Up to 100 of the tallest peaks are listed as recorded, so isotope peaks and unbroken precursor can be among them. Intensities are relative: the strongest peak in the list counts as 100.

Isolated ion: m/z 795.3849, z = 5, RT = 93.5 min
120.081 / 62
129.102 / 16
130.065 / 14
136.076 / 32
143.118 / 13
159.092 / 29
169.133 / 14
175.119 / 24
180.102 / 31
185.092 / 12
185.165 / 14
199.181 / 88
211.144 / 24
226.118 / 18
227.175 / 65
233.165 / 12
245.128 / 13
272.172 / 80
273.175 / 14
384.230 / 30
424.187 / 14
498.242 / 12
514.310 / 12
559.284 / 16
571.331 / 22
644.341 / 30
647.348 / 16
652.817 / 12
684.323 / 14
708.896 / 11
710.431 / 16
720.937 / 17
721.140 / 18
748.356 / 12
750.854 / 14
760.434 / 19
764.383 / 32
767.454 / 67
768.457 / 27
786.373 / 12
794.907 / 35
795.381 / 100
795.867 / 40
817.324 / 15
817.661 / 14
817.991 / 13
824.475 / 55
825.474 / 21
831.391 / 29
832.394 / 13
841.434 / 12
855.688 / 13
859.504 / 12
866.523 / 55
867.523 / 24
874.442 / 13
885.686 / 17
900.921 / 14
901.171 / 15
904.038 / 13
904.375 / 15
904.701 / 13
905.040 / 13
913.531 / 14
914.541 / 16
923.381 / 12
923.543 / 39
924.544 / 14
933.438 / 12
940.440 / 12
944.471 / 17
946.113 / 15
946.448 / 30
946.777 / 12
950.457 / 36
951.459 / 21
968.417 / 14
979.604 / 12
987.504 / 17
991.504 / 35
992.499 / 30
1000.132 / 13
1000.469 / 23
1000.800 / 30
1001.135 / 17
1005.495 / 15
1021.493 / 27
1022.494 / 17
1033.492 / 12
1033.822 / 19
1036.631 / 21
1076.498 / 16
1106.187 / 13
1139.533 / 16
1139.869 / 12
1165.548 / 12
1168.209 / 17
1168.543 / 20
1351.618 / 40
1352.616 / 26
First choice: no reliable match
Measured neutral mass: 3971.888 Da

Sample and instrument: Protein cleavage by trypsin. Spectra from Orbitrap Fusion Lumos.